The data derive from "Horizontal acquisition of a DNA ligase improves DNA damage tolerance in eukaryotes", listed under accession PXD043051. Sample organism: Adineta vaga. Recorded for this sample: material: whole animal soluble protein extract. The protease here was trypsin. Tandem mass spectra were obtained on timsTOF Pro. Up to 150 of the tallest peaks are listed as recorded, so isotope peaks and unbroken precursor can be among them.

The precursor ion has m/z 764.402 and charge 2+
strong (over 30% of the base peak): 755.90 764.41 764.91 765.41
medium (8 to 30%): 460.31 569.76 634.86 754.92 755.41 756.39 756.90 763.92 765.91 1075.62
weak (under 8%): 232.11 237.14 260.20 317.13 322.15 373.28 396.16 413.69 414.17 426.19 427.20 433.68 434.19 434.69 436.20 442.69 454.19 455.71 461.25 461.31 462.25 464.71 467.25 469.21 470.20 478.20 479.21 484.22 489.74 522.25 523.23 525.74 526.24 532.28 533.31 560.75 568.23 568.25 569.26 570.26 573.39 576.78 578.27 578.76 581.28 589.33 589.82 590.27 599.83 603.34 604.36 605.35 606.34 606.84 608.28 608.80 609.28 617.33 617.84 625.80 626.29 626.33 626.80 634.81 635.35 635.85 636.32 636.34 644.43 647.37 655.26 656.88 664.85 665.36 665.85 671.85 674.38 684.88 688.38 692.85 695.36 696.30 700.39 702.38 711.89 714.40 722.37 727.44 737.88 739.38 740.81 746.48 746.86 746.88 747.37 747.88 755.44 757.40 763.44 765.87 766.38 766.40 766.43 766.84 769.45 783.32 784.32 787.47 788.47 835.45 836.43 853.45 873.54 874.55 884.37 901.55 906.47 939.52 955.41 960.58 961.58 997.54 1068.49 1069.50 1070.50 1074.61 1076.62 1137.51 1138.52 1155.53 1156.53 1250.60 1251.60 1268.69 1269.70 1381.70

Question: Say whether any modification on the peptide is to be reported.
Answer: Yes. To be listed: carbamidomethylation on C1.

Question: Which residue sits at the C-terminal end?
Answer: K, that is, lysine.

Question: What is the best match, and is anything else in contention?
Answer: C[Carbamidomethyl]VGHNSQTAISILK
Estimated confidence: confident

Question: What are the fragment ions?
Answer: 232.11 a2, 260.20 y2, 317.13 b3, 373.28 y3, 396.16 int. GHNS, 426.19 a4, 433.68 b8-H2O++, 442.69 b8++, 454.19 b4, 460.31 y4, 461.31 y4 iso1, 469.21 b9-H2O++, 478.20 b9++, 525.74 b10-H2O++, 526.24 b10-NH3++, 568.23 b5, 569.26 b11-H2O++, 569.76 b11-NH3++, 570.26 b11-NH3++ iso1, 573.39 y5, 578.27 b11++, 606.34 y11++, 606.84 y11++ iso1, 625.80 b12-H2O++, 626.29 b12-NH3++, 634.81 b12++, 634.86 y12++, 635.35 y12++ iso1, 635.85 y12++ iso2, 644.43 y6, 655.26 b6, 755.41 parent-H2O++, 755.90 parent-NH3++, 756.39 parent-NH3++ iso1, 756.90 parent-NH3++ iso2, 757.40 parent-NH3++ iso3, 764.41 parent++, 764.91 parent++ iso1, 765.41 parent++ iso2, 765.91 parent++ iso3, 783.32 b7, 784.32 b7 iso1, 873.54 y8, 884.37 b8, 955.41 b9, 960.58 y9, 961.58 y9 iso1, 1068.49 b10, 1069.50 b10 iso1, 1070.50 b10 iso2, 1074.61 y10, 1137.51 b11-H2O, 1138.52 b11-H2O iso1, 1155.53 b11, 1250.60 b12-H2O, 1251.60 b12-H2O iso1, 1268.69 y12, 1269.70 y12 iso1, 1381.70 b13